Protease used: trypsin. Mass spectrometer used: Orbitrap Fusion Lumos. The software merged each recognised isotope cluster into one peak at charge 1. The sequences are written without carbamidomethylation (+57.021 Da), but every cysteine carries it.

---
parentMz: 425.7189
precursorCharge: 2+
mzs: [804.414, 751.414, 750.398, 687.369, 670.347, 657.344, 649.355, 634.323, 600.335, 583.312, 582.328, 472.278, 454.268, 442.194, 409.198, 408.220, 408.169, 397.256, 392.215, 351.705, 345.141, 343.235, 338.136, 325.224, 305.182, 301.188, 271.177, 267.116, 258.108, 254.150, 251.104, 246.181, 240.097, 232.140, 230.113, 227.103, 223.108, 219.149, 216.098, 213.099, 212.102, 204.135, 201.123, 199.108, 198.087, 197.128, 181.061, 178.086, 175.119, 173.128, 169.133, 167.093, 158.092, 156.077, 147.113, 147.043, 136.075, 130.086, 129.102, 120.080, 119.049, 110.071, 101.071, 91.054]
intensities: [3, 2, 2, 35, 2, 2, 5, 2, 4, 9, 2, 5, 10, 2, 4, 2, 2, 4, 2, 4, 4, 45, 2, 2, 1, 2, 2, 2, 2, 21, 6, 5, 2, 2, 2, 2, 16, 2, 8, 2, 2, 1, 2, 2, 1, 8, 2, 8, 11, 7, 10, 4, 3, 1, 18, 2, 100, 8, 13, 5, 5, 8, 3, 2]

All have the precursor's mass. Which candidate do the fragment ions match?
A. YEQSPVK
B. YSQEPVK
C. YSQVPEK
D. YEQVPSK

YSQEPVK (B). Ion matches (b and y): 4 for A, 7 for B, 5 for C and 2 for D.

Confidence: almost certain
Peaks accounted for:
101.071 Q immonium
129.102 y1-18
130.086 y1-17
136.075 Y immonium
147.113 y1
169.133 PV-28 internal
197.128 PV internal
198.087 SQ-18 internal
199.108 EP-28 internal
216.098 SQ internal
223.108 a2
227.103 EP internal
230.113 QE-28 internal
240.097 QE-18 internal
246.181 y2
251.104 b2
258.108 QE internal
325.224 y3-18
343.235 y3
345.141 SQE internal
442.194 SQEP internal
454.268 y4-18
472.278 y4
582.328 y5-18
583.312 y5-17
600.335 y5
670.347 y6-17
687.369 y6